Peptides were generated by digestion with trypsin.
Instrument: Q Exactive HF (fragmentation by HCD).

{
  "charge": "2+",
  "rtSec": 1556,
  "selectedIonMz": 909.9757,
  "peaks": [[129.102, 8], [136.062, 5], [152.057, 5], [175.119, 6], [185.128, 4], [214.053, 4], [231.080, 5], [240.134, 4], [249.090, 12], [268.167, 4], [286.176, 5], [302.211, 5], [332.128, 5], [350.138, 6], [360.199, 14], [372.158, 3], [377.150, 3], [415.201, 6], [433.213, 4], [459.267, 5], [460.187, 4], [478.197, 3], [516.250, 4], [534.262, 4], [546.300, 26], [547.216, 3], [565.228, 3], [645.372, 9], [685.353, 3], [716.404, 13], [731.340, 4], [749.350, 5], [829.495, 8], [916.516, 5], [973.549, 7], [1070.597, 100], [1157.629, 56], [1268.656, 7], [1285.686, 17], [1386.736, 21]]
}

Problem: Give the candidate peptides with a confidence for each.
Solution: AITM[+15.9949]TQSPGSLAVSVGQR (prob. 99%)

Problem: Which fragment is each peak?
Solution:
- y1, 175.119
- b2, 185.128
- int(TM[+15.9949]-H2O), 231.080
- int(TM[+15.9949]), 249.090
- b3-H2O, 268.167
- b3, 286.176
- int(TM[+15.9949]T-H2O), 332.128
- int(TM[+15.9949]T), 350.138
- y3, 360.199
- int(M[+15.9949]TQ), 377.150
- b4-H2O, 415.201
- b4, 433.213
- y4, 459.267
- int(TM[+15.9949]TQ), 478.197
- b5-H2O, 516.250
- b5, 534.262
- y5, 546.300
- y6, 645.372
- y14-NH3^2+, 685.353
- y7, 716.404
- b7-H2O, 731.340
- b7, 749.350
- y8, 829.495
- y9, 916.516
- y10, 973.549
- y11, 1070.597
- y12, 1157.629
- y13-NH3, 1268.656
- y13, 1285.686
- y14, 1386.736

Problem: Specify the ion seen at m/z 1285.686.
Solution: The peak at m/z 1285.686 is y13: the last 13 residues (QSPGSLAVSVGQR), charge 1+.